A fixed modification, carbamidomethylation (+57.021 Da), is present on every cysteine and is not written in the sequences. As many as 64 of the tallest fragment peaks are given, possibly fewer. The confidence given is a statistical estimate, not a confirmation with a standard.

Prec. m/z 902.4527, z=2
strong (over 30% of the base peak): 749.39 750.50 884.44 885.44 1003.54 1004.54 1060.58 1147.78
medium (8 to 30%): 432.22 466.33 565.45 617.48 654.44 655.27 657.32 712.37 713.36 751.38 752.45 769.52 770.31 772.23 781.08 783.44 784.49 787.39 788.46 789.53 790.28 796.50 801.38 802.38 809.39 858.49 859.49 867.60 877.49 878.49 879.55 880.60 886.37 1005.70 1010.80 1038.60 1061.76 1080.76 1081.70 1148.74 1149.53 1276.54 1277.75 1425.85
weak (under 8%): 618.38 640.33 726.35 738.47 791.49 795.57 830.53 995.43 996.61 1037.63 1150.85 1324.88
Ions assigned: 655.27: y6, 712.37: y7 +G, 809.39: y8 +P, 1003.54: y10 +PP, 1060.58: y11 +G, 1147.78: y12 +S, 1276.54: y13 +E, 657.32: b6, 801.38: b8 +SG, 995.43: b10 +PP, 1149.53: b12 +PG, 640.33: b6-NH3, 726.35: b7-H2O, 783.44: b8-H2O, 784.49: b8-H2O 13C, 802.38: b8 13C, 1004.54: y10 13C, 1061.76: y11 13C, 1148.74: y12 13C
Shortlist: {"LETLAESGPPPGPPQDAK": "90%"}
Modifications: none
Calculated mass: 1802.9050 Da
Precursor mass error: -7.9 ppm
Intensity explained: 40%
Bonds covered: 7 of 17
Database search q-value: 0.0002

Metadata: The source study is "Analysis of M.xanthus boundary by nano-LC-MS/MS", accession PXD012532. Source species: Myxococcus xanthus DK 1622. The protein sample was treated with trypsin for digestion. MS2 spectra: CID, acquired on LTQ Orbitrap Velos. Fragment m/z values are accurate only to about 0.5.